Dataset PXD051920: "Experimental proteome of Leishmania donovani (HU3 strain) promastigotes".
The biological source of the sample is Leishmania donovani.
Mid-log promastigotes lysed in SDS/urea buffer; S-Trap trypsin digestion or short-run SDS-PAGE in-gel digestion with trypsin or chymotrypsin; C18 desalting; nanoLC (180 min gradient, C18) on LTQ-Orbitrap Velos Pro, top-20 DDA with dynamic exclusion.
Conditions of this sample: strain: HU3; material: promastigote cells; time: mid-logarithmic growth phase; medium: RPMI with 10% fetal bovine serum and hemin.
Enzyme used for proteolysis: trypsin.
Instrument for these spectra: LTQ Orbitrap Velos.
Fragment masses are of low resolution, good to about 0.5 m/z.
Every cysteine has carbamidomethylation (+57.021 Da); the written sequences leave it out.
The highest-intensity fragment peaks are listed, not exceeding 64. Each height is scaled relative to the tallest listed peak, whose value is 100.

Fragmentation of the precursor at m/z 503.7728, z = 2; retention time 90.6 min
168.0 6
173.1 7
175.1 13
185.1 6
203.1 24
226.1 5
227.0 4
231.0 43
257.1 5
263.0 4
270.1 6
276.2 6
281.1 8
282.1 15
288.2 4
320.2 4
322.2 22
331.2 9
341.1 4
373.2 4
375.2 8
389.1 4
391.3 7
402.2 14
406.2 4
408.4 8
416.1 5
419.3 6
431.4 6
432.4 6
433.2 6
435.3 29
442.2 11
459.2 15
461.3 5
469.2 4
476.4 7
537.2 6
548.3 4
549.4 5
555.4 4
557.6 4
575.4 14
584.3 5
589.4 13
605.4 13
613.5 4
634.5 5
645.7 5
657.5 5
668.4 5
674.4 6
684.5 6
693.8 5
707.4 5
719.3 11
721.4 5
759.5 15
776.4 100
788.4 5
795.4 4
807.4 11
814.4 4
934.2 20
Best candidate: TEGNGLLFR (99%)
Modifications: none
Intensity explained: 52%
Backbone bonds with an ion: 7 of 8
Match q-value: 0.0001
Precursor neutral mass: 1005.531 Da
Annotation:
y1	175.1
a2	203.1
b2	231.0
b3-H2O	270.1
b3	288.2
y2	322.2
b4	402.2
y3	435.3
b5-NH3	442.2
b5	459.2
y4	548.3
y5	605.4
y6	719.3
y7-NH3	759.5
y7	776.4
b8-H2O	814.4